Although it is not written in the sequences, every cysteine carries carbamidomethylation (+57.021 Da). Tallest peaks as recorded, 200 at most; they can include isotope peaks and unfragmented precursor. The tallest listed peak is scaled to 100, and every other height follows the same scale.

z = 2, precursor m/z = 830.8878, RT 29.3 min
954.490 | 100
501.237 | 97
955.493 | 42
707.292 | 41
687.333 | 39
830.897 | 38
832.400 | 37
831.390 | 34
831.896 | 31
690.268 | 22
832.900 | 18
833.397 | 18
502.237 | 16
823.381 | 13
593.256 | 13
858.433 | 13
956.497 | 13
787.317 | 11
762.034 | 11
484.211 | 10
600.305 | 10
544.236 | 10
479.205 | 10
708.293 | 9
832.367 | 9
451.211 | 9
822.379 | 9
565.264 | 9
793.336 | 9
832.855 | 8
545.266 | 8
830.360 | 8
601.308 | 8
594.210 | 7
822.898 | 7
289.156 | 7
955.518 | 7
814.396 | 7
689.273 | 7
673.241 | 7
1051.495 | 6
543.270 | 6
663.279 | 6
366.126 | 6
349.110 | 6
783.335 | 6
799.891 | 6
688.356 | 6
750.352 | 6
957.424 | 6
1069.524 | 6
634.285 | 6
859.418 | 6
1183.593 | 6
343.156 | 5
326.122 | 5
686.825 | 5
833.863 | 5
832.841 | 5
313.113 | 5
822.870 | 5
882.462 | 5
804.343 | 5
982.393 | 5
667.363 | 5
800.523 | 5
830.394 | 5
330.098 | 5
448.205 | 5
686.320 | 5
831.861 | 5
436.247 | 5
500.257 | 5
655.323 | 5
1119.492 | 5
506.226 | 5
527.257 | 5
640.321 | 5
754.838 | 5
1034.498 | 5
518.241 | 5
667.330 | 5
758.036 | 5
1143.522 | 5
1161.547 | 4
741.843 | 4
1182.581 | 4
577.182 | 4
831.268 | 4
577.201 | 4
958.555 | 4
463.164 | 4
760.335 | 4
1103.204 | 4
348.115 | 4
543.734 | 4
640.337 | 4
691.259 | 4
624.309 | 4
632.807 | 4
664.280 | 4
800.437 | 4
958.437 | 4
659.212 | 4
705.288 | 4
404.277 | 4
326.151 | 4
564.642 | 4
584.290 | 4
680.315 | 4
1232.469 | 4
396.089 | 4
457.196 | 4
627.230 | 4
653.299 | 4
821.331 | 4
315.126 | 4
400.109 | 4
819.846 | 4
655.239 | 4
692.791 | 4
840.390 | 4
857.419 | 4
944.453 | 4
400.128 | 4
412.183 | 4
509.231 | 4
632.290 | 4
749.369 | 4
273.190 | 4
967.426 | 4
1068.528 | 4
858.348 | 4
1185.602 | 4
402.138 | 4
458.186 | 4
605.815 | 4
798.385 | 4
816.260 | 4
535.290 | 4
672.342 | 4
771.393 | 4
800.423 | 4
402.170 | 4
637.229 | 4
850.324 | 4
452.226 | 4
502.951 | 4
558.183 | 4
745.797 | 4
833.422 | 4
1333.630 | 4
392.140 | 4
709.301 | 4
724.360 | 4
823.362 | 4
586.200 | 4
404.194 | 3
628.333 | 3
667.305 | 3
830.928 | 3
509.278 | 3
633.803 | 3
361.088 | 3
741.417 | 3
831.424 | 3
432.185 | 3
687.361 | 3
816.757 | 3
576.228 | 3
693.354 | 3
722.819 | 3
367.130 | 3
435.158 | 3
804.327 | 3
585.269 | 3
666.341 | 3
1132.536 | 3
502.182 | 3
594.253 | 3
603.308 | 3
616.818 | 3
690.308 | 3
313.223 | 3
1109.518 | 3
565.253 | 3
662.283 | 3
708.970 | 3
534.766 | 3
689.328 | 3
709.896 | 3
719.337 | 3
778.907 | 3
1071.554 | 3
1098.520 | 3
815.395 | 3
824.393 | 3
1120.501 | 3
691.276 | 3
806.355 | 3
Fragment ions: 289.156 -> y2 +NR, 501.237 -> y4 +PD, 600.305 -> y5 +V, 687.333 -> y6 +S, 800.423 -> y7 +L, 954.490 -> y9 +PG, 1068.528 -> y10 +N, 534.766 -> y10^2, 1182.581 -> y11 +N, 749.369 -> y14^2 +SDL, 366.126 -> b3 +YSD, 479.205 -> b4 +L, 593.256 -> b5 +N, 707.292 -> b6 +N, 804.343 -> b7 +P, 484.211 -> y4-NH3, 1051.495 -> y10-NH3, 348.115 -> b3-H2O, 576.228 -> b5-NH3, 689.273 -> b6-H2O, 690.268 -> b6-NH3, 787.317 -> b7-NH3, 957.424 -> b9-NH3, 1143.522 -> b11-NH3, 451.211 -> a4, 565.253 -> a5, 822.379 -> prec-NH3^2, 830.897 -> prec^2, 343.156 -> int DLN, 367.130 -> b3 13C, 502.237 -> y4 13C, 601.308 -> y5 13C, 691.276 -> b6-NH3 13C, 708.293 -> b6 13C, 709.301 -> b6 13C2, 955.493 -> y9 13C, 956.497 -> y9 13C2, 1183.593 -> y11 13C
Peptide: YSDLNNPGLSVPDNR
Posterior probability: 0.99
Next best: n/a
Formula: C70H109N21O26
Calculated monoisotopic mass: 1659.7853 Da
Precursor error: -14.6 ppm
Explained intensity: 41%
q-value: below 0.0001
Observed mass: 1659.761 Da
Order not fixed by the main ion series: S2-D3, P12-D13, N14-R15

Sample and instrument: The protease used was trypsin. Note that the instrument was timsTOF Pro.